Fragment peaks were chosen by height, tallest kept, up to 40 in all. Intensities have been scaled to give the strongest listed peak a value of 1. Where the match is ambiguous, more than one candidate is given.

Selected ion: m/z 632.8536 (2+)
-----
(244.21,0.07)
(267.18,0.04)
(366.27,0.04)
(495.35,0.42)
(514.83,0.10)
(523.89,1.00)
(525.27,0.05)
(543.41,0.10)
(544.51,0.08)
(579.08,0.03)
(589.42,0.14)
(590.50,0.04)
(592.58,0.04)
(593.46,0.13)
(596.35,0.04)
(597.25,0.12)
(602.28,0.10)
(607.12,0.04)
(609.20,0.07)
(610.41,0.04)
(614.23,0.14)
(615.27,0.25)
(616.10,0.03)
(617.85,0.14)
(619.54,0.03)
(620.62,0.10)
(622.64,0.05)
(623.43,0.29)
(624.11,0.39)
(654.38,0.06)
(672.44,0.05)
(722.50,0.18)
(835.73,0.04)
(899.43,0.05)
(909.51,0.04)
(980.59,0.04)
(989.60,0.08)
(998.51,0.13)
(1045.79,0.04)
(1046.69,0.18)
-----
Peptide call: AFGPGLEGGLVNK[Label:13C(6)]
Probability correct: 0.99
PTMs: a heavy SILAC label on K13
Molecular formula: C51[13C]6H91N15O17
Calculated mass: 1263.6919 Da
Precursor error: +0.6 ppm
Matched intensity: 61%
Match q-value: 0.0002
Organism: Mus musculus
Order not fixed by the main ion series: A1-F2, P4-L6, G8-L10, N12-K13
Peak annotations:
267.18,y2
366.27,y3
495.35,y10^2
514.83,y11-H2O^2
523.89,y11^2
525.27,b6-H2O
543.41,b6
593.46,y6
624.11,p-H2O^2
654.38,b7-H2O
672.44,b7
722.50,y7
899.43,b10
980.59,b11-H2O
989.60,y10
998.51,b11
1046.69,y11

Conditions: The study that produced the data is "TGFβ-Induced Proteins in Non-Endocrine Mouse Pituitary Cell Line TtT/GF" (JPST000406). The sample comes from Mus musculus. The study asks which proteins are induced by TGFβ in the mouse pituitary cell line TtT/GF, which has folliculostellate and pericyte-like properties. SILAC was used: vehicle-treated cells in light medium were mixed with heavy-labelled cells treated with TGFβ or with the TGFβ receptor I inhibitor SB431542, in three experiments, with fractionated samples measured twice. Experimental condition: strain: TtT/GF; material: cultured cells; silac mix: vehicle (light) and TGFβ (heavy); fraction: fraction 14. Enzyme: trypsin. For these measurements the instrument was LTQ Orbitrap. Fragments were measured at unit resolution, so match them within 0.5 m/z.